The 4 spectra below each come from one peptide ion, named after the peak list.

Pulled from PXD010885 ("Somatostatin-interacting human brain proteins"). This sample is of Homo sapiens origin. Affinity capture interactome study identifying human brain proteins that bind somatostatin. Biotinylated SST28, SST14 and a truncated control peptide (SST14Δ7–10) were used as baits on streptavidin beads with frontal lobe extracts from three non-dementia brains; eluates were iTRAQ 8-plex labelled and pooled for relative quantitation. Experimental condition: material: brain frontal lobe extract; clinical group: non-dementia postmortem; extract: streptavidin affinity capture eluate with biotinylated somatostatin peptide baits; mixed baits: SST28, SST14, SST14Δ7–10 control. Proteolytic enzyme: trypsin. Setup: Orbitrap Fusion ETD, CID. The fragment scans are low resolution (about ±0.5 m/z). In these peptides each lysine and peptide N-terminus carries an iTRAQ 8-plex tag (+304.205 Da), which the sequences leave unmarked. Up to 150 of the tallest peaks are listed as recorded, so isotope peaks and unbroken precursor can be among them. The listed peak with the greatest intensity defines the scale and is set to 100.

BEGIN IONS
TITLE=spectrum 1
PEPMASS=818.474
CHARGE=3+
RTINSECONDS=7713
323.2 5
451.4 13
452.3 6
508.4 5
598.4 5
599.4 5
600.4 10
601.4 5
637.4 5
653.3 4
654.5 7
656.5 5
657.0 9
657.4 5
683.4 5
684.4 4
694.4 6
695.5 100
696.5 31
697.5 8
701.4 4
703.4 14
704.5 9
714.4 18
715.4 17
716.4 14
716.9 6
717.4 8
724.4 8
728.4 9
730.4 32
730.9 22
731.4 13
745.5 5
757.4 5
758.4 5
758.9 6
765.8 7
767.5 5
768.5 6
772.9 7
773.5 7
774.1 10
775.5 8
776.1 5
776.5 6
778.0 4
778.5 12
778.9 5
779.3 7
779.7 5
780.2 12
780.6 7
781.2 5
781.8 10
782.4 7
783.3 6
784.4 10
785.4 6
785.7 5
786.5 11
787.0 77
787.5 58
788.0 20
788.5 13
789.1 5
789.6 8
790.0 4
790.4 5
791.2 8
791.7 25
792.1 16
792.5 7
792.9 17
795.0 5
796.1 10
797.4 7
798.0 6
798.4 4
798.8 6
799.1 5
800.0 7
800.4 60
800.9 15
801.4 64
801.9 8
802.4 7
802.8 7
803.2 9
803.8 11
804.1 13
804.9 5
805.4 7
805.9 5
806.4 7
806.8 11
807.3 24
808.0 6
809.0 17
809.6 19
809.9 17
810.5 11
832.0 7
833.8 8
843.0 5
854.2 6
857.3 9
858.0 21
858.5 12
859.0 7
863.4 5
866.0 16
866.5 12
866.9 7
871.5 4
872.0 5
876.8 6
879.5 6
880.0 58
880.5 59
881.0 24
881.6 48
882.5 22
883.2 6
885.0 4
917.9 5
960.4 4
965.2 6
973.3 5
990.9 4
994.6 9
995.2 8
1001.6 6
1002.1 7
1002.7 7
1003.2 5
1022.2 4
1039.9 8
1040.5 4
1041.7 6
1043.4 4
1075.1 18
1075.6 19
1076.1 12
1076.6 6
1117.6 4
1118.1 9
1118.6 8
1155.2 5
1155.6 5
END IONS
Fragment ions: 695.5 y3, 787.0 b8^2, 880.0 b9^2, 730.4 b7^2, 696.5 y3 13C, 451.4 y1, 866.5 b2-H2O, 994.6 y5, 657.0 b6^2, 598.4 y2
Proposed peptide: FKEANNFLWPFK (0.99)
Elemental formula: C98[13C]21H177N26[15N]3O26 | Backbone bonds with an ion: 6 of 11 | From protein: Large ribosomal subunit protein uL30 (RPL7, P18124) | Protein positions: 201-212 | Species: Homo sapiens

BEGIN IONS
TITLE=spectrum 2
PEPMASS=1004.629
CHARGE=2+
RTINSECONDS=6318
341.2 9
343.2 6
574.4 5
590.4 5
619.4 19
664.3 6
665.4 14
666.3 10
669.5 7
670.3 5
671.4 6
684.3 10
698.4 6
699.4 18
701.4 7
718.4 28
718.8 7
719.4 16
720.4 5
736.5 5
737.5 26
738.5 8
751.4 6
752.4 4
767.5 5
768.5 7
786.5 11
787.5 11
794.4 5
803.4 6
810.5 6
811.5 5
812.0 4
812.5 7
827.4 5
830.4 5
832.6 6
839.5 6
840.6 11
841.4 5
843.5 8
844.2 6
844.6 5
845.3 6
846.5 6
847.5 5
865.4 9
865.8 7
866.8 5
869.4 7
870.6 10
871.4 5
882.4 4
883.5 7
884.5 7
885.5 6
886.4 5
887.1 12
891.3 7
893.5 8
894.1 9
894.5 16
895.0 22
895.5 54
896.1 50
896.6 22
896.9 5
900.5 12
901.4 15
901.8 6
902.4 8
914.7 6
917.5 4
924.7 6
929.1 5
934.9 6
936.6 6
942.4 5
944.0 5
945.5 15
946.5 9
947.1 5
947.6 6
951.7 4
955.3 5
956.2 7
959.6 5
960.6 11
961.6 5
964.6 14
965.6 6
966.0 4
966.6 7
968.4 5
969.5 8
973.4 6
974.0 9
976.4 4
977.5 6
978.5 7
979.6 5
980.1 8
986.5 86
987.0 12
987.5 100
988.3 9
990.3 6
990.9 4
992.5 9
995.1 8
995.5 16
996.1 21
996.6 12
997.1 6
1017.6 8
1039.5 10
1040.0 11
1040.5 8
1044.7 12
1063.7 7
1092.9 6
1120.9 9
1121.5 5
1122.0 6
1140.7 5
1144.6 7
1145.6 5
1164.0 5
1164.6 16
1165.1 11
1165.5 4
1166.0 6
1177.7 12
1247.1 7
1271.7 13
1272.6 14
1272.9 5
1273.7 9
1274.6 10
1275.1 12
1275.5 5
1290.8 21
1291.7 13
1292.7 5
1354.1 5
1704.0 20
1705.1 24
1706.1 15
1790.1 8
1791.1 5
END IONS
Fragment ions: 718.4 y6, 737.5 b1, 1290.8 b6, 995.5 prec-H2O^2, 945.5 y8, 964.6 b3, 1271.7 y11, 1291.7 b6 13C, 1044.7 y9, 1177.7 b5, 738.5 b1 13C, 1063.7 b4, 701.4 y6-NH3, 965.6 b3 13C, 936.6 a3
Proposed peptide: KQVVNIPSFIVR (0.90)
Elemental formula: C79[13C]14H158N24[15N]2O22 | Backbone bonds with an ion: 5 of 11 | From protein: Small ribosomal subunit protein uS4 (RPS9, P46781) | Protein positions: 139-150 | Species: Homo sapiens

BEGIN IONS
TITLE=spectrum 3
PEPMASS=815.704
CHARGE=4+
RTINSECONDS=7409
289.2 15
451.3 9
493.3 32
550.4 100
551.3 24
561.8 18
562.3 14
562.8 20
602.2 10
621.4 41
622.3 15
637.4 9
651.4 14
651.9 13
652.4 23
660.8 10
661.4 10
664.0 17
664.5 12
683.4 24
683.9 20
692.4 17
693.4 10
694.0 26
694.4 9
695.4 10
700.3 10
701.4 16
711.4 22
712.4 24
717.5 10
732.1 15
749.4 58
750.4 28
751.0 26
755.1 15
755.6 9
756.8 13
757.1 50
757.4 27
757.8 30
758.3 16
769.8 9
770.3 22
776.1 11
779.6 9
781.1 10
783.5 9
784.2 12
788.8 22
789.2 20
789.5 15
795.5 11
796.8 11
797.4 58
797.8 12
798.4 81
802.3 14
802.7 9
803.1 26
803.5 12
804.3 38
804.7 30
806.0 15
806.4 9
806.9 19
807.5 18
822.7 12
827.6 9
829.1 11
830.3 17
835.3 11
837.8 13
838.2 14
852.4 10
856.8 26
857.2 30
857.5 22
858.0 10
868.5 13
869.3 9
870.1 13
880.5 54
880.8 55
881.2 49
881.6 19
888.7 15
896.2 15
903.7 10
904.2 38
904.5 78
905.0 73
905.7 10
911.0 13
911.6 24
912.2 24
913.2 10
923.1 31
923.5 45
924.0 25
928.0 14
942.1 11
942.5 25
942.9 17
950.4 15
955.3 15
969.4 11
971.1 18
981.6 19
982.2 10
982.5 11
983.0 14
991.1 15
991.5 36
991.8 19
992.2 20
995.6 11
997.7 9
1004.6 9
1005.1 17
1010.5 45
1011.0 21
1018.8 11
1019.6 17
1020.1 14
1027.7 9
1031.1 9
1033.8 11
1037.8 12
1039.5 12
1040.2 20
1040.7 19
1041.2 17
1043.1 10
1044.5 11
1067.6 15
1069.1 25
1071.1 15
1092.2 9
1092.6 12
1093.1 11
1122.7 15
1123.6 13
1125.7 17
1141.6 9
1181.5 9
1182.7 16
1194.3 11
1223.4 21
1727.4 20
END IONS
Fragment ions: 550.4 y6, 749.4 y9, 1010.5 y12, 621.4 y7, 493.3 y5, 757.8 y23^3, 750.4 y9 13C, 551.3 y6 13C, 1040.2 b16^2, 692.4 y8, 1125.7 b19^2, 1182.7 b21^2, 1067.6 y13, 622.3 y7 13C, 755.1 b10^2, 888.7 b7, 955.3 b14^2, 289.2 y3, 661.4 b4, 693.4 y8 13C, 1004.6 b15^2, 1181.5 y15
Proposed peptide: SLVGLGGTKSISISVAGGGGGFGAAGGFGGR (0.99)
Elemental formula: C129[13C]14H235N41[15N]2O43 | Backbone bonds with an ion: 16 of 30 | From protein: Keratin, type II cytoskeletal 2 epidermal (KRT2, P35908) | Protein positions: 62-92 | Species: Homo sapiens

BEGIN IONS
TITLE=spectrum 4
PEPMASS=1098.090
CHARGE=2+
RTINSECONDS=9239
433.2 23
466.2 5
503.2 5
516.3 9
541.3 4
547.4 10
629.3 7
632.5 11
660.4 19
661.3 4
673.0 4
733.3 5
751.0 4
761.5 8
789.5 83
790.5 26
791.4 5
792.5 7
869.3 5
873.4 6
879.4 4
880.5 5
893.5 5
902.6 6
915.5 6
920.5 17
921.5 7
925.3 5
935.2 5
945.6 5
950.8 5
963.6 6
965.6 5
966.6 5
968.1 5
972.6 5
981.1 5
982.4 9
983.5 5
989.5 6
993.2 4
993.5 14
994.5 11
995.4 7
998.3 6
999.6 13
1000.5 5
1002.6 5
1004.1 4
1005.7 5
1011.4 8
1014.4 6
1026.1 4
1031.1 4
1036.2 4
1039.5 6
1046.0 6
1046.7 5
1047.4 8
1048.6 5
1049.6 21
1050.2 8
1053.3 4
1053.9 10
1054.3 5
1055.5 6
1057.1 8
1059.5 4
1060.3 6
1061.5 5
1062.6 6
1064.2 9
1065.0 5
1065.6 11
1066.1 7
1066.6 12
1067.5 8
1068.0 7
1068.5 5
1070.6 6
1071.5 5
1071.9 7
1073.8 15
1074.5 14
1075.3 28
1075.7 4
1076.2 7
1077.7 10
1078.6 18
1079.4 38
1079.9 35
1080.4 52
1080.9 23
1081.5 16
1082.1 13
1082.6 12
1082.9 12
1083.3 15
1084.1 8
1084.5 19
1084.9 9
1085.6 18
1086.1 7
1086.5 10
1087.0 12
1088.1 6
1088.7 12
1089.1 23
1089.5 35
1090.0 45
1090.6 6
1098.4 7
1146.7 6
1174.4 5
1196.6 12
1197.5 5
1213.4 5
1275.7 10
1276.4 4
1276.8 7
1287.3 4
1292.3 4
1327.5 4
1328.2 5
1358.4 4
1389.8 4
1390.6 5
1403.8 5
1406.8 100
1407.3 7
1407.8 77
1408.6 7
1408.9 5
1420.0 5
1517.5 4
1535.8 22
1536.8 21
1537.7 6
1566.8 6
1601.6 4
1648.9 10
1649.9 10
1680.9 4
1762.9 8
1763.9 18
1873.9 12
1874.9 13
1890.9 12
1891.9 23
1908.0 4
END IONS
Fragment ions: 1406.8 y11, 789.5 b4, 1090.0 prec-NH3^2, 1089.5 prec-H2O^2, 790.5 b4 13C, 433.2 b1, 1535.8 y12, 1049.6 y8, 1536.8 y12 13C, 660.4 b3, 920.5 y7, 999.6 b6, 1890.9 b13-NH3, 1196.6 y9, 632.5 a3, 1649.9 y13 13C, 1648.9 y13, 547.4 b2, 1275.7 b8, 982.4 b6-NH3, 516.3 y4, 761.5 a4, 1762.9 y14, 629.3 y5, 921.5 y7 13C, 792.5 y6, 1146.7 b7, 1566.8 b10, 1000.5 b6 13C, 1403.8 b9, 983.5 b6-NH3 13C, 1197.5 y9 13C, 1908.0 b13, 661.3 b3 13C, 1389.8 y11-NH3
Proposed peptide: QNLEPLFEQYINNLR (0.99)
Elemental formula: C92[13C]7H155N26[15N]O29 | Backbone bonds with an ion: 11 of 14